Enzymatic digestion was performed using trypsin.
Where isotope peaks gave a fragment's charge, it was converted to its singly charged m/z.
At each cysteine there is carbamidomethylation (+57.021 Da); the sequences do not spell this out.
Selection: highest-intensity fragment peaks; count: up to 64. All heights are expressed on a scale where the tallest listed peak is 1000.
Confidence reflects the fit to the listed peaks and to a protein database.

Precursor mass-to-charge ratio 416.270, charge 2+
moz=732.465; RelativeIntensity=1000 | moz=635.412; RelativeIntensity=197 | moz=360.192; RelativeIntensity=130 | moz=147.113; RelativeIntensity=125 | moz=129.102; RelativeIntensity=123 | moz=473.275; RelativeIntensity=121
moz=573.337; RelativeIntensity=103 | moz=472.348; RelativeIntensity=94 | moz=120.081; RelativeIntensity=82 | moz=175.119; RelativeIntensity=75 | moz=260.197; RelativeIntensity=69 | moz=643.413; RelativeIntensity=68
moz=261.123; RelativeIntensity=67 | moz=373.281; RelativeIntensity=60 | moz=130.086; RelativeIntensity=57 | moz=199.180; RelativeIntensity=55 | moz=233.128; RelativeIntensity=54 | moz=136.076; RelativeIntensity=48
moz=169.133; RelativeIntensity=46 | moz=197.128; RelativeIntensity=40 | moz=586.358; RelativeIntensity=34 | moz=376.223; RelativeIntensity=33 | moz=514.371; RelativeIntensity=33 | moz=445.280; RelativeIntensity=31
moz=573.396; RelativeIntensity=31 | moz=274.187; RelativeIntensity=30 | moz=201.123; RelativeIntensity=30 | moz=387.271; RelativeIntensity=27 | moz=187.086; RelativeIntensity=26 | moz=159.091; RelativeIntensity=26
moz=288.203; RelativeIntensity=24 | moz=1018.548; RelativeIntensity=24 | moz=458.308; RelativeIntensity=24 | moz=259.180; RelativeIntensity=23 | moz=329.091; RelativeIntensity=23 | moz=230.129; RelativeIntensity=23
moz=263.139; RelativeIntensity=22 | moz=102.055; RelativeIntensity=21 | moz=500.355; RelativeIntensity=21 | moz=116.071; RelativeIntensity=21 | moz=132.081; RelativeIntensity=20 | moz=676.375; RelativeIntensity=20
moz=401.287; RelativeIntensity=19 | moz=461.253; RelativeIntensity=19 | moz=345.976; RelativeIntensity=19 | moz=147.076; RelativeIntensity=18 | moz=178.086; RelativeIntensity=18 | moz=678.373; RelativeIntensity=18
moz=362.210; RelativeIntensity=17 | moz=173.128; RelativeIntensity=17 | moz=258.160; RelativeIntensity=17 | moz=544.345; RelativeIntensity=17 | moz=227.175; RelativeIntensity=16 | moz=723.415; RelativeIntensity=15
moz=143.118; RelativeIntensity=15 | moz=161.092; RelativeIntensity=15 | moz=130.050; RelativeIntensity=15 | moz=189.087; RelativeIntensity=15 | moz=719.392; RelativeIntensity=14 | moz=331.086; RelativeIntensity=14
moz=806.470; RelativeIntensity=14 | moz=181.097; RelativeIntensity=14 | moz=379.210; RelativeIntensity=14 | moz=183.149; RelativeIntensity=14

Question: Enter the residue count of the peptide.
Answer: Its length is 7 residues.

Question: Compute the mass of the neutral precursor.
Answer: It is 830.525 Da, since (m/z − 1.00728) × 2 gives that value.

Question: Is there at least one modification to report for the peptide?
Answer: The answer is no.

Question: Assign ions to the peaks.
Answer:
  147.113 y(1) +K
  260.197 y(2) +I
  373.281 y(3) +I
  472.348 y(4) +V
  635.412 y(5) +Y
  732.465 y(6) +P
  197.128 b(2) +VP
  360.192 b(3) +Y
  129.102 y(1)-H2O
  130.086 y(1)-NH3
  169.133 a(2)
  199.180 internal II-CO
  227.175 internal II
  233.128 internal PY-CO
  261.123 internal PY
  263.139 internal YV
  376.223 internal YVI
  473.275 internal PYVI
  586.358 internal PYVII
  136.076 Y immonium

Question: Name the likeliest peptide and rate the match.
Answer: VPYVIIK [0.99]

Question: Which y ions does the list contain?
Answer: y1, y2, y3, y4, y5 and y6.

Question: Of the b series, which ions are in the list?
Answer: b2 and b3.

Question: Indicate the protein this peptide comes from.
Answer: DNA polymerase (LOC104214586, A0A1U7V2W6, Nicotiana sylvestris), residues 911 to 917; the same sequence is also encoded elsewhere (other genes: 2).